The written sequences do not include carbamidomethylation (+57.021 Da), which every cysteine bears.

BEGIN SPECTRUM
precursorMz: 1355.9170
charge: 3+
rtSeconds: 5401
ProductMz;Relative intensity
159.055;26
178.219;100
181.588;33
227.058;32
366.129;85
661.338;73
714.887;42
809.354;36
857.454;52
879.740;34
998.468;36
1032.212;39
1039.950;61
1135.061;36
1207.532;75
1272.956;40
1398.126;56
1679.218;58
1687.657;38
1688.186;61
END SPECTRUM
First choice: SYDVNIQTGSNACNQPTHPNGDCSHFCFPVPNFQR
How sure: low
Annotated peaks: {"366.129": "b3", "661.338": "y5", "857.454": "y7", "1039.950": "y17++", "1207.532": "y20++", "1679.218": "y29-NH3++"}

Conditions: Origin (species): Homo sapiens. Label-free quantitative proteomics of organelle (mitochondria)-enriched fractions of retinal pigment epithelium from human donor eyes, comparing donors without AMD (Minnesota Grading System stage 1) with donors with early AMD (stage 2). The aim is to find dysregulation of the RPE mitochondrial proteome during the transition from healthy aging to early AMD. The sample: material: retinal pigment epithelium, organelle-enriched fraction; clinical group: no AMD (Minnesota Grading System stage 1). Cleaved with trypsin. What were the spectra measured on? Orbitrap Fusion Lumos.